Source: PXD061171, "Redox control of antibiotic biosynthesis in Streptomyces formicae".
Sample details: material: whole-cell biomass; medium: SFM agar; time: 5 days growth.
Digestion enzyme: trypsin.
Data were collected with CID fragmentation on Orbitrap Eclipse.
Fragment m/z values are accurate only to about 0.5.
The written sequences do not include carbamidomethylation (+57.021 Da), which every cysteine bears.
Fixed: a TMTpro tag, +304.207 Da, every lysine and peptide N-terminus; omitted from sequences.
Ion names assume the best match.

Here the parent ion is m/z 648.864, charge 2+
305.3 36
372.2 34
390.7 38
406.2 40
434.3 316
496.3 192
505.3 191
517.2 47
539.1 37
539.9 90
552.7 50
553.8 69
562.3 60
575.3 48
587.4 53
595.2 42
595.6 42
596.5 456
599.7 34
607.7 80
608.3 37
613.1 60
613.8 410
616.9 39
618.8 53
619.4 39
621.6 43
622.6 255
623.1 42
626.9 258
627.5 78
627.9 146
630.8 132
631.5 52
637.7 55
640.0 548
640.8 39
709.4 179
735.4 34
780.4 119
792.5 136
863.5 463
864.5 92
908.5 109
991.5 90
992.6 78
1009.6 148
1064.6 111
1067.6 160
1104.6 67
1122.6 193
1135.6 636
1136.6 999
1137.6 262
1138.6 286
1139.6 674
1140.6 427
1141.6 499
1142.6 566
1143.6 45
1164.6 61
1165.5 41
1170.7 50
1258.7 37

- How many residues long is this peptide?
  Its length is 9 residues.

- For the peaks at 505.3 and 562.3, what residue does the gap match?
  The gap amounts to 57.0; the matching residue is glycine (G) at residue mass 57.0.

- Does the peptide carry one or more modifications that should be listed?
  None to report.

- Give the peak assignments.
  372.2 is y3-NH3+; 406.2 is a1+; 434.3 is b1+; 505.3 is b2+; 562.3 is b3+; 640.0 is precursor-H2O++; 709.4 is b4+; 735.4 is y6+; 780.4 is b5+; 792.5 is y7+; 863.5 is y8+; 864.5 is y8+ iso1; 908.5 is b6+; 991.5 is b7-H2O+; 1009.6 is b7+; 1104.6 is b8-H2O+; 1122.6 is b8+

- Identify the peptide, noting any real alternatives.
  EAGFAQTIR (99%)

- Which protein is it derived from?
  Secreted subtilisin-like protease (KY5_1732, A0A291Q4P7), residues 103 to 111.

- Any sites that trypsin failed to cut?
  None were missed.